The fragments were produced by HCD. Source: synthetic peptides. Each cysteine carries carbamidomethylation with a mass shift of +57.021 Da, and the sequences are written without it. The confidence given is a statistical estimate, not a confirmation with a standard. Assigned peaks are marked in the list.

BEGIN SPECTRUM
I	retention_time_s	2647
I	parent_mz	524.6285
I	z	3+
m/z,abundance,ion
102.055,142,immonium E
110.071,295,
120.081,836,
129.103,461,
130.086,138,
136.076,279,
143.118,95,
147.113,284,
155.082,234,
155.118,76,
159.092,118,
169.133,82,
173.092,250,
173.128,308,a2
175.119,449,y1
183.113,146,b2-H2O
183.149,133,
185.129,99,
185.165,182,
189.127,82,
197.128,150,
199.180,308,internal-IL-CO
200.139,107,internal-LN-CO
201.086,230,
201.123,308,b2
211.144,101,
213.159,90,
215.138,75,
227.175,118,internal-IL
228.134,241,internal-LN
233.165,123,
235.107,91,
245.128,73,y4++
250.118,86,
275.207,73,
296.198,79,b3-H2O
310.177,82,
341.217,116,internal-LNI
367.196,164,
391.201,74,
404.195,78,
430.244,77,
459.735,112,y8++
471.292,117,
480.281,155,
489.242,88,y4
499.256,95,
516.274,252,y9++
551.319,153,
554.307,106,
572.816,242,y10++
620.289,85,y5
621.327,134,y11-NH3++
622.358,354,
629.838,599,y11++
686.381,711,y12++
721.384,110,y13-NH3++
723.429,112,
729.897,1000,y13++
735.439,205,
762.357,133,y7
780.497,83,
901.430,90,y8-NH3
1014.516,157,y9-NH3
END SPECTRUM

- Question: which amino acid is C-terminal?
  It is arginine (R).

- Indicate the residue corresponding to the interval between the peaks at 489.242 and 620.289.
  Here the gap is 131.047, a match for methionine (M) with its residue mass of 131.040.

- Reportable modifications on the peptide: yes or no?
  No.

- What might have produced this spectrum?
  1. LSLNILRAAMQGER - 99%

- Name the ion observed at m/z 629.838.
  For m/z 629.838, the assignment is y11++: the last 11 residues (NILRAAMQGER), charge 2+.

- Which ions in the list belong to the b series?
  b2.

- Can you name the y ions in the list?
  y1, y4, y5, y7, y8, y9, y10, y11, y12 and y13.

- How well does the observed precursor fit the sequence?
  Compared with the calculated m/z (524.6277), the error amounts to +1.5 ppm.